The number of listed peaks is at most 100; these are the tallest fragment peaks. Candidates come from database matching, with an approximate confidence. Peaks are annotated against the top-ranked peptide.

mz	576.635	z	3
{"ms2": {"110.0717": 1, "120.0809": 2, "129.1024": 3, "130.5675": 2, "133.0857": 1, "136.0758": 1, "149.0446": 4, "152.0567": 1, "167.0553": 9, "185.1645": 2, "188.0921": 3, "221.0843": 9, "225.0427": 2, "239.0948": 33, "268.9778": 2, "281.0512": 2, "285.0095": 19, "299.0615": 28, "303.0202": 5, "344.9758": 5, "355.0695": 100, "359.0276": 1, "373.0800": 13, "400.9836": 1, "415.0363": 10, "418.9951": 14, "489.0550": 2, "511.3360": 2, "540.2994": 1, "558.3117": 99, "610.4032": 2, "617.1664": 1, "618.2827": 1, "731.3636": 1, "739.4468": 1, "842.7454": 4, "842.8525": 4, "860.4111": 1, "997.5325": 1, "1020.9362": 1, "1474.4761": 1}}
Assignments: 511.34 b4, 610.40 b5, 618.28 y5, 731.36 y6, 739.45 b6, 860.41 y7, 997.53 b8
Putative peptide: RIQLVEEELDRAQE
Chance of being right: 90%
PTMs: none; Calculated mass: 1726.8850 Da; Measured neutral mass: 1726.883 Da

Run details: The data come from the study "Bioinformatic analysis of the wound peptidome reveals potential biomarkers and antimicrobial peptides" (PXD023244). Sample species: Homo sapiens. Sample details: material: wound fluid; method: Q Exactive HF-X, label free, data-dependent acquisition. Digestion protocol: none (no protease).